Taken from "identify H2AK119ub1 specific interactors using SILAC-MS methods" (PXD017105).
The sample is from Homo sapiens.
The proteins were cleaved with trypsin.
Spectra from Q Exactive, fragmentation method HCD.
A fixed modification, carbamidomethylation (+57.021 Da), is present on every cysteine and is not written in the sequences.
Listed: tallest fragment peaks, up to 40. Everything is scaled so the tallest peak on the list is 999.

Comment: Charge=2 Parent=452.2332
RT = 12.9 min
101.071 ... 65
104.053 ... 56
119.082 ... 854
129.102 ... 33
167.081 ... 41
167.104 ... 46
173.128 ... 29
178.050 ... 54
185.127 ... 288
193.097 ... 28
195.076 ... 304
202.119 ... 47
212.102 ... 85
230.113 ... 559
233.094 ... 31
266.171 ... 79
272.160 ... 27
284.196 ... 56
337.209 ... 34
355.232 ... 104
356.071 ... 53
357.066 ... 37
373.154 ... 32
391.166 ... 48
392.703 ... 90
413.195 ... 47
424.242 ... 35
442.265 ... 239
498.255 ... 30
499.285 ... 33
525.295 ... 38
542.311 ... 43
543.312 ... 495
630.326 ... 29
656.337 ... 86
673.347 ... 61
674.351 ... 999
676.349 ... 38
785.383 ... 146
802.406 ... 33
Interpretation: TQMTSAVR(+10.01)
Confidence: 0.99
Mods: a heavy SILAC label on R8
Precursor error: -0.1 ppm
Share of listed intensity explained: 64%
Cleavages seen: 7 of 7
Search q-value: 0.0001
Fragment assignments:
101.071,immonium Q
104.053,immonium M
185.127,y(1)
202.119,a(2)
212.102,b(2)-H2O
230.113,b(2)
233.094,int MT
272.160,y(5)^2+
284.196,y(2)
355.232,y(3)
391.166,int MTSA
392.703,y(7)-H2O^2+
442.265,y(4)
543.312,y(5)
656.337,y(6)-H2O
674.351,y(6)
785.383,y(7)-NH3
802.406,y(7)